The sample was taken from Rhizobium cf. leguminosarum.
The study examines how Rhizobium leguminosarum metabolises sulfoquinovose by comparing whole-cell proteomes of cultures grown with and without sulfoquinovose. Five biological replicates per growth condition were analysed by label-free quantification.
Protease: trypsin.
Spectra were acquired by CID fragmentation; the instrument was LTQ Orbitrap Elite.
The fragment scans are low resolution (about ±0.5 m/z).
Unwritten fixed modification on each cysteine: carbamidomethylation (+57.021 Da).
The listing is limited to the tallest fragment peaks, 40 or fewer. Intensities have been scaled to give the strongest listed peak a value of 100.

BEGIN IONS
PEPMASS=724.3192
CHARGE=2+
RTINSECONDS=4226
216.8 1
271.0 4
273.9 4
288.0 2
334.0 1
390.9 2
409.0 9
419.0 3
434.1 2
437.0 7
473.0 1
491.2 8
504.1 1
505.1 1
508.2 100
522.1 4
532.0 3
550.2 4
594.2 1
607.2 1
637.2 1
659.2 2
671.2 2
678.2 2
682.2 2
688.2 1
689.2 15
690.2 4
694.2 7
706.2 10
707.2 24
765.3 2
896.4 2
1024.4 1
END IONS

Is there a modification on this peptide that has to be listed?
No modification to report.

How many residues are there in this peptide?
A total of 13 residues.

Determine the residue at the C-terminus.
R, arginine.

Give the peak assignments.
ion	m/z
y4-NH3	491.2
y4	508.2
y7	765.3

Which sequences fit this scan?
MEYGAMSAVFGER
Match probability: 99%
Could also be: none close

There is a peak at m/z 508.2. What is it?
The peak at m/z 508.2 comes from y4, that is, the last 4 residues (FGER), charge 1+.

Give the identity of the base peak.
The ion y4 gives the peak at m/z 508.2; it corresponds to the last 4 residues (FGER), charge 1+.

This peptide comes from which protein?
3-oxoacyl-ACP synthase (A4A59_18475, A0A154IJ01, Rhizobium leguminosarum), residues 328 to 340; it is shared, with other genes numbering 5.